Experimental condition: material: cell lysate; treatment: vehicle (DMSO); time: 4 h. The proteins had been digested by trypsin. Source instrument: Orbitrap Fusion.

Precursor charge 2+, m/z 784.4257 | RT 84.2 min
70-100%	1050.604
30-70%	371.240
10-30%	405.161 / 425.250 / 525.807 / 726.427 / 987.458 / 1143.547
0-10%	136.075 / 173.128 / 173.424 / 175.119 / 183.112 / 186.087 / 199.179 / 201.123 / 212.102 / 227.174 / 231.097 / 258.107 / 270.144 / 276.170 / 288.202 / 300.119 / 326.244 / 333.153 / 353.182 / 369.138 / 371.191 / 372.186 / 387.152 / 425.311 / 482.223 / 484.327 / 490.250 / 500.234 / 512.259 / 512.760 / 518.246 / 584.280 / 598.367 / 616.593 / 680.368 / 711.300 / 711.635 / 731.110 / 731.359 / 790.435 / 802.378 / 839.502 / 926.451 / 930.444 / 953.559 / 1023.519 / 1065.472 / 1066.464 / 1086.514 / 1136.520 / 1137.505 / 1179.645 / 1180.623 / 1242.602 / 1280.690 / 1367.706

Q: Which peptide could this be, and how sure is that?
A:
#1 ISSTEPNLQNIPVR - 99%

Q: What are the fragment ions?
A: y9 at 1050.604; y3 at 371.240; y9++ at 525.807; internal SSTE at 405.161; y6 at 726.427; y5 at 598.367; y10 at 1179.645; y1 at 175.119; b2 at 201.123; b5-H2O at 500.234; b3-H2O at 270.144; y7 at 839.502; y8 at 953.559; y4 at 484.327; b5 at 518.246; internal TE at 231.097; a5 at 490.250; b2-H2O at 183.112; a2 at 173.128; b4-H2O at 371.191; y11 at 1280.690; internal PNLQNI at 680.368; internal PN at 212.102